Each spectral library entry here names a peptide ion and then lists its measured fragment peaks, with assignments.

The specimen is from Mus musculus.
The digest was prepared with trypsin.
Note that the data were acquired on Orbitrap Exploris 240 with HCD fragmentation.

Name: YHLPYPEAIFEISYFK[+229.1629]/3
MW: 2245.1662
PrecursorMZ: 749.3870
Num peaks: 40
110.070 158 imm H
120.079 865 imm F
136.074 352 imm Y
201.120 54 internal IS
223.104 106
227.099 184 internal PE
230.167 356 whole tag
233.125 72 internal PY-CO
248.176 74
249.120 113 internal FE-CO
261.120 66 internal PY
277.114 177 internal FE
284.099 58
298.135 298 internal PEA
301.125 405 b2
376.192 61
376.270 676 y1
383.223 65
411.218 91 internal PEAI
414.207 399 b3
450.709 59 b7(2+)
475.336 73
486.226 108 b8(2+)
487.211 81 internal PYPE
523.336 999 y2
558.248 140 internal PYPEA
566.260 56
657.439 74
671.328 140 internal PYPEAI
674.317 220 b5
686.395 472 y3
773.426 742 y4
797.899 62
886.508 134 y5
900.409 143 b7
943.448 71 a8
971.444 388 b8
1015.548 91 y6
1084.527 185 b9
1162.613 60 y7
Match probability: 99%

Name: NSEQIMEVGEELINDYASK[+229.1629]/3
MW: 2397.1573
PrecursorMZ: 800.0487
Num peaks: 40
120.079 98
136.074 343 imm Y
174.084 68 a2
184.069 64 b2-H2O
187.068 260 internal GE
202.079 224 b2
228.098 58
228.108 201
230.073 107 internal ND
230.166 366 whole tag
243.130 92 internal EL
258.104 104 internal EQ
259.088 100 internal EE
261.086 89 internal ME
286.135 58 internal EVG
313.109 81 b3-H2O
316.109 240 internal GEE
331.119 155 b3
343.155 124 internal IND
345.135 89 internal SEQ
348.146 76
376.269 379 y1
393.133 88 internal NDY
415.176 88 internal EVGE
429.191 120 internal GEEL
441.166 99 b4-H2O
459.175 251 b4
463.300 821 y2
534.336 999 y3
545.226 68
554.248 100 b5-H2O
555.231 65 b5-NH3
572.259 145 b5
697.396 477 y4
812.419 236 y5
832.338 100 b7
908.454 74 y6-H2O
909.437 127 y6-NH3
926.462 473 y6
1039.544 223 y7
Match probability: 99%